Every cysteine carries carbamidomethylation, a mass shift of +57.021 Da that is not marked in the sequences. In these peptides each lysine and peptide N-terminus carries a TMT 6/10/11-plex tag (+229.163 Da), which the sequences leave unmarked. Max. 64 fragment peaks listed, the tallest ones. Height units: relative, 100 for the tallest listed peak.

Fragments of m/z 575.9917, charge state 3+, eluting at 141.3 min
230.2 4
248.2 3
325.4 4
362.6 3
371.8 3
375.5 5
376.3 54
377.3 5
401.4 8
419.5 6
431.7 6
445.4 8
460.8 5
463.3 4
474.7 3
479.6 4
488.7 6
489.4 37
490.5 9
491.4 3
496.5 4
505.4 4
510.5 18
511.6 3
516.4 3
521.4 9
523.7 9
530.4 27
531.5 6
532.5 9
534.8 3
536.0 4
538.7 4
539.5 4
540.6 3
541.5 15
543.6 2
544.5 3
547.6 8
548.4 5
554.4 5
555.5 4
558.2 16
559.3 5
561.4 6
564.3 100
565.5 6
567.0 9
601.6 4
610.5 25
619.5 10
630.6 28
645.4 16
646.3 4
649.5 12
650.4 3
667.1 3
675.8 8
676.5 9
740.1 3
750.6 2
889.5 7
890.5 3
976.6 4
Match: VGSATPFSTCLK
Assignment confidence: 99%
Other candidates: nothing close
PTMs: only the fixed ones
Molecular formula: C71[13C]8H130N16[15N]2O22S
Precursor mass error: -0.2 ppm
Explained intensity: 41%
Bonds covered: 7 of 11
Source protein: Alpha-sarcoglycan (Sgca, P82350)
Location: 200-211
Species: Mus musculus
Precursor neutral mass: 1724.953 Da
Labelled peaks: y1+ at 376.3; y2+ at 489.4; y3+ at 649.5; y4+ at 750.6; y7++ at 541.5; b5+ at 645.4; b6++ at 371.8; b7+ at 889.5; b8+ at 976.6; b10++ at 619.5; y7-H2O++ at 532.5; b9-H2O++ at 530.4; b10-H2O++ at 610.5; b7++ or a3+ at 445.4; y1+ iso1 at 377.3; y2+ iso1 at 490.5; b5+ iso1 at 646.3; y3+ iso1 at 650.4; b7+ iso1 at 890.5

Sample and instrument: Source organism: Mus musculus. The protease here was trypsin. Peptides were fragmented with CID and the spectra were recorded on Orbitrap Fusion Lumos. MS2 resolution: low (0.5 m/z tolerance).